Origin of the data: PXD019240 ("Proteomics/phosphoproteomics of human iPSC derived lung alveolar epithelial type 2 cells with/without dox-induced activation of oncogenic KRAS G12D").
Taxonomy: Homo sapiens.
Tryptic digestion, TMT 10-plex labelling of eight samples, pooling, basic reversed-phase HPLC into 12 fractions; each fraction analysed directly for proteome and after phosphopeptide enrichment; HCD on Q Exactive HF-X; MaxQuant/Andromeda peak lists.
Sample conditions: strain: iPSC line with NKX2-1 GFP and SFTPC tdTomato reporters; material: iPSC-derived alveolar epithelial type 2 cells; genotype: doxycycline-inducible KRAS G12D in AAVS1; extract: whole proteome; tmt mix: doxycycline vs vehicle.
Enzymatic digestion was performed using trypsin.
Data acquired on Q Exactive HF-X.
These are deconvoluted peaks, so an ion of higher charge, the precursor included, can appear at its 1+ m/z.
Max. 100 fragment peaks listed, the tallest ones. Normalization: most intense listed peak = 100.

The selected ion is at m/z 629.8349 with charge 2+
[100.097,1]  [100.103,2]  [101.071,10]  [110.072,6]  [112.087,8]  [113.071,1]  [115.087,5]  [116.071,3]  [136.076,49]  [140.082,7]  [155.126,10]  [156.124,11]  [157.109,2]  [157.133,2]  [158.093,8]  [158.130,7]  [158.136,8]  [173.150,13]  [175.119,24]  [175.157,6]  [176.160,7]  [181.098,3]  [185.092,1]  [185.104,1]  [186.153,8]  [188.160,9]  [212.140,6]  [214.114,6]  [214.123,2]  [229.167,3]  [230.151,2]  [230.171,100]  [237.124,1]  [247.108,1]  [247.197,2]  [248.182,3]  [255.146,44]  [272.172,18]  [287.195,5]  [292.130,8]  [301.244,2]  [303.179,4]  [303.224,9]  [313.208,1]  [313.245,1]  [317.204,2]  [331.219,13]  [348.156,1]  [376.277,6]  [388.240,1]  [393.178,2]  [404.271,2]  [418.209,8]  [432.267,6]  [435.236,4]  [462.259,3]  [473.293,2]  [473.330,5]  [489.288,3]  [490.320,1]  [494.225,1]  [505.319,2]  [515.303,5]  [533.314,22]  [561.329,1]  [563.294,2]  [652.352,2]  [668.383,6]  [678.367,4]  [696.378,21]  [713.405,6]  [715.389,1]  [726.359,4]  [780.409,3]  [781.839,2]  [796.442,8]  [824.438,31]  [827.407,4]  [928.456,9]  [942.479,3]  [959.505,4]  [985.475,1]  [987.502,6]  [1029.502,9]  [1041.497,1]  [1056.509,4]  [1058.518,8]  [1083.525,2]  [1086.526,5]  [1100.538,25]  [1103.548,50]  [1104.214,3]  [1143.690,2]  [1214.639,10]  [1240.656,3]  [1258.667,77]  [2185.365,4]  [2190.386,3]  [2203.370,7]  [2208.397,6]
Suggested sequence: [TMT6plex]-TTTYQYPR
Probability correct: 99%
Share of listed intensity explained: 60% | Cleavages seen: 7 of 7 | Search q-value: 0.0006 | Source protein: PHD finger protein 20-like protein 1 (PHF20L1, A8MW92) | Location: 619-626 | Organism: Homo sapiens | Precursor neutral mass: 1257.655 Da
Annotated peaks:
| m/z | ion |
|---|---|
| 230.171 | intact tag |
| 1258.667 | precursor |
| 136.076 | immonium Y |
| 255.146 | y2-NH3 |
| 824.438 | b5 |
| 175.119 | y1 |
| 533.314 | b3 |
| 696.378 | b4 |
| 272.172 | y2 |
| 331.219 | b1 |
| 101.071 | immonium Q |
| 928.456 | y7 |
| 303.224 | a1 |
| 112.087 | immonium R-NH3 |
| 158.093 | y1-NH3 |
| 418.209 | y3-NH3 |
| 796.442 | a5 |
| 987.502 | b6 |
| 668.383 | a4 |
| 432.267 | b2 |
| 515.303 | b3-H2O |
| 435.236 | y3 |
| 726.359 | y5 |
| 678.367 | b4-H2O |
| 827.407 | y6 |
| 959.505 | a6 |
| 563.294 | y4 |
| 404.271 | a2 |
| 505.319 | a3 |
| 157.109 | y1-H2O |
| 393.178 | internal-TYQ |
| 494.225 | internal-TTYQ |